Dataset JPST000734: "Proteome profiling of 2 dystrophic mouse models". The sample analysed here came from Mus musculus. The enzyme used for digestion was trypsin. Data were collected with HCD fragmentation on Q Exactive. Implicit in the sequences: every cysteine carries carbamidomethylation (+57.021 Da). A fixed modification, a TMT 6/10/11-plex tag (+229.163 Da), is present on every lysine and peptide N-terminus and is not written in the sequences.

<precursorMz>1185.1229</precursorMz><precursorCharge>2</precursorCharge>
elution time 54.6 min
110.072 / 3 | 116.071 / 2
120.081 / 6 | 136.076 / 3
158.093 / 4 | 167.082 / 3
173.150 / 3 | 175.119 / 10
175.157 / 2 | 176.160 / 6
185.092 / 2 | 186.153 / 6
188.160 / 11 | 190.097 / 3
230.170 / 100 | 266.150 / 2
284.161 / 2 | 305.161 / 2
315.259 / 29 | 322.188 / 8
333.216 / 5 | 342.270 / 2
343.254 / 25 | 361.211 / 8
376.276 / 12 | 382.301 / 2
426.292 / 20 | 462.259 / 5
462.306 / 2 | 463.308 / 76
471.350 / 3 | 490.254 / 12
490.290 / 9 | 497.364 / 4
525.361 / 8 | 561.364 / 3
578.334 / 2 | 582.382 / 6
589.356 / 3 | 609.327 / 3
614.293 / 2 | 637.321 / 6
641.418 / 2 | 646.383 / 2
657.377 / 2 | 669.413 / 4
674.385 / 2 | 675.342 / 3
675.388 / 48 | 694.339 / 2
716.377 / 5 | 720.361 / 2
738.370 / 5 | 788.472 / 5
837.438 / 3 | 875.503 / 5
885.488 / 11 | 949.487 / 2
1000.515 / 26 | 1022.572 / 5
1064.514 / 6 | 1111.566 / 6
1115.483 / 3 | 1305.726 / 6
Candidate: IM[Oxidation]VGSTDDPSVFSLPDSK
Reliability: 0.99
Modifications: oxidation on M2
Formula: C98[13C]8H171N21[15N]2O35S
Theoretical neutral mass: 2368.2238 Da
Precursor error: +3.2 ppm
Cleavages seen: 13 of 17
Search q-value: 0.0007
Protein match: 5'-AMP-activated protein kinase subunit beta-2 (Prkab2, Q6PAM0)
Position in protein: 34-51
Neutral mass: 2368.231 Da
Order taken from the database: S5-D7, P9-V11
Explained peaks: y1 +K 376.276, y2 +S 463.308, y3 +D 578.334, y4 +P 675.388, y5 +L 788.472, y6 +S 875.503, y7 +F 1022.572, y10 +PSV 1305.726, b1 +I 343.254, b2 +M[Oxidation] 490.290, b3 +V 589.356, b4 +G 646.383, b7 +STD 949.487, b8 +D 1064.514, y4-H2O 657.377, b2-CH4SO 426.292, b3-CH4SO 525.361, b4-CH4SO 582.382, b5-CH4SO 669.413, b7-CH4SO 885.488, b8-CH4SO 1000.515, a1 315.259, a3 561.364, PS-H2O internal 167.082, PS internal 185.092, PSV-H2O internal 266.150, PSV internal 284.161, imm F 120.081, cleaved tag 230.170